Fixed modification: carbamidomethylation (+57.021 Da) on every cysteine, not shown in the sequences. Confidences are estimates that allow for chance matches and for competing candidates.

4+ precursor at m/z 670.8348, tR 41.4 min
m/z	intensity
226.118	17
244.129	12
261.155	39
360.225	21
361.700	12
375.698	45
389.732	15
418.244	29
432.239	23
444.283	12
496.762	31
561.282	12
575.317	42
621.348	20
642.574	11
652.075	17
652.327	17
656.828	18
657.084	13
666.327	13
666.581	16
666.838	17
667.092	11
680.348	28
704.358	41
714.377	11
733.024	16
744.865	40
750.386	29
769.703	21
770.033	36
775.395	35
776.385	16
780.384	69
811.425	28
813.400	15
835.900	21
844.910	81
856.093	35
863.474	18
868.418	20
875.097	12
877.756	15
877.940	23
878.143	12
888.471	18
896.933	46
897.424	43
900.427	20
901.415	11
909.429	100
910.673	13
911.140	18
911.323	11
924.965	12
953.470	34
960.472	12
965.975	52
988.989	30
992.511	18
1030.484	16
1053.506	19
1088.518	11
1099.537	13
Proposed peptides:
  K(+114.04)IQHELEEAEERADIAESQVNK - tentative
  K(+114.04)LQHELEEAEERADIAESQVNK - tentative
I/L variants: identical fragment masses.
Observed mass: 2679.310 Da
Ions assigned for the leading candidate: 244.129 -> y2-NH3, 261.155 -> y2, 360.225 -> y3, 375.698 -> b5 2+, 432.239 -> b6 2+, 496.762 -> b7 2+, 561.282 -> b8 2+, 575.317 -> y5, 621.348 -> b4, 652.327 -> b10-H2O 2+, 666.327 -> precursor-H2O 4+, 666.581 -> precursor-NH3 4+, 666.838 -> precursor-NH3 4+ 13C, 667.092 -> precursor-NH3 4+ 13C2, 680.348 -> y12 2+, 704.358 -> y6, 733.024 -> y19 3+, 744.865 -> y13 2+, 750.386 -> b5, 775.395 -> y7, 780.384 -> y14 2+, 813.400 -> y21 3+, 835.900 -> y15-H2O 2+, 844.910 -> y15 2+, 863.474 -> b6, 888.471 -> y8, 896.933 -> b14 2+, 900.427 -> y16-H2O 2+, 909.429 -> y16 2+, 953.470 -> b15 2+, 965.975 -> y17 2+, 988.989 -> b16 2+, 992.511 -> b7, 1030.484 -> y18 2+, 1053.506 -> b17 2+, 1088.518 -> b18-NH3 2+

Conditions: Sample origin: Mus musculus. The study asks whether the muscle-specific E3 ubiquitin ligase MuRF1 is required for muscle wasting caused by pancreatic cancer. Wild-type and MuRF1 knockout mice received orthotopic KPC pancreatic tumor cells or saline (sham), and tibialis anterior muscles were collected over tumor progression. This dataset covers the ubiquitinome, measured on pooled muscle samples per group. The sample: material: tibialis anterior muscle (pooled); extract: diGly (K-ε-GG) ubiquitin remnant peptide enrichment. Protease used: trypsin. The spectra come from Orbitrap Fusion Lumos, and fragmentation was by HCD.